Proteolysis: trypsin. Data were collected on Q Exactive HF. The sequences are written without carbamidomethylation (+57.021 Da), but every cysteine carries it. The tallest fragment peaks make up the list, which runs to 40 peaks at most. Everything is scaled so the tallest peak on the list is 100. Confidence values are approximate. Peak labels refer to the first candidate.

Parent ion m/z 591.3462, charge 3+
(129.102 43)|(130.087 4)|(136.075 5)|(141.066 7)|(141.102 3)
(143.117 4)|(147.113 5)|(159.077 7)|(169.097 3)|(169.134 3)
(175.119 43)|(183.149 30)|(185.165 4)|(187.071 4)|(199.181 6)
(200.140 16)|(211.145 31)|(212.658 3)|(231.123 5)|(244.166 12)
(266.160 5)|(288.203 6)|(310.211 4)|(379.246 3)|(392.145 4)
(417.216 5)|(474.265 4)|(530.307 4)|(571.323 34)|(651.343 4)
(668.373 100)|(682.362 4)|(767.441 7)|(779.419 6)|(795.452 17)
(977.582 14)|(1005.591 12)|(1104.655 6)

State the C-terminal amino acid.
It is arginine (R).

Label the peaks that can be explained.
* 175.119 = y1
* 474.265 = y4
* 571.323 = y5
* 668.373 = y6
* 767.441 = y7
* 977.582 = y9
* 266.160 = b2
* 682.362 = b6
* 795.452 = b7
* 1005.591 = b9
* 1104.655 = b10
* 651.343 = y6-NH3
* 141.102 = internal PA-CO
* 159.077 = internal AD-CO
* 169.097 = internal PA
* 183.149 = internal LP-CO
* 187.071 = internal AD
* 211.145 = internal LP
* 310.211 = internal PLV
* 417.216 = internal PATF

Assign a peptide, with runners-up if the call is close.
KHPATFLPLVPPIADR
Reliability: 99%

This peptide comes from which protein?
AMP-binding protein (F6W70_07820, A0AAD3X6T0, Microbacterium maritypicum), residues 300 to 315; the same sequence is also encoded elsewhere (other genes: 2).

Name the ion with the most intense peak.
The ion observed at m/z 668.373 is y6. It represents the last 6 residues (PPIADR), charge 1+.

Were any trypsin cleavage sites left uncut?
The enzyme failed to cut after K1, giving a count of 1.